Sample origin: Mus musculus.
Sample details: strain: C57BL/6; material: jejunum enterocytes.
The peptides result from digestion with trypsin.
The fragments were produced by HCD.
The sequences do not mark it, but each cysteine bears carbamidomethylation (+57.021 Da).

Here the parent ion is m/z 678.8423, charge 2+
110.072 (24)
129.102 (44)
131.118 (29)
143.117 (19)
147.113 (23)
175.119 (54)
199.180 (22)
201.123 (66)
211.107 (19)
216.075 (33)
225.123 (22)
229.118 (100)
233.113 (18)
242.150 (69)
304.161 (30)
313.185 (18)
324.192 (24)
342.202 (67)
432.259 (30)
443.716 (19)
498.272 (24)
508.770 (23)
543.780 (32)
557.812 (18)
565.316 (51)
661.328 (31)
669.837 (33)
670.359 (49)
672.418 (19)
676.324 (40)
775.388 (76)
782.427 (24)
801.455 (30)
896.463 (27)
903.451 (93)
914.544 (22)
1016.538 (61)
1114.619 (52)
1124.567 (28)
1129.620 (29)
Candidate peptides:
  (ac)-IDRPEAISEER (25%)
Labelled peaks:
110.072 (24) (unassigned)
129.102 (44) (unassigned)
131.118 (29) (unassigned)
143.117 (19) (unassigned)
147.113 (23) (unassigned)
175.119 (54) (y1)
199.180 (22) (unassigned)
201.123 (66) (unassigned)
211.107 (19) (unassigned)
216.075 (33) (unassigned)
225.123 (22) (unassigned)
229.118 (100) (unassigned)
233.113 (18) (unassigned)
242.150 (69) (unassigned)
304.161 (30) (y2)
313.185 (18) (unassigned)
324.192 (24) (unassigned)
342.202 (67) (unassigned)
432.259 (30) (unassigned)
443.716 (19) (unassigned)
498.272 (24) (unassigned)
508.770 (23) (unassigned)
543.780 (32) (y9^2+)
557.812 (18) (unassigned)
565.316 (51) (unassigned)
661.328 (31) (unassigned)
669.837 (33) (prec-H2O^2+)
670.359 (49) (unassigned)
672.418 (19) (unassigned)
676.324 (40) (unassigned)
775.388 (76) (unassigned)
782.427 (24) (unassigned)
801.455 (30) (unassigned)
896.463 (27) (unassigned)
903.451 (93) (unassigned)
914.544 (22) (unassigned)
1016.538 (61) (unassigned)
1114.619 (52) (unassigned)
1124.567 (28) (unassigned)
1129.620 (29) (unassigned)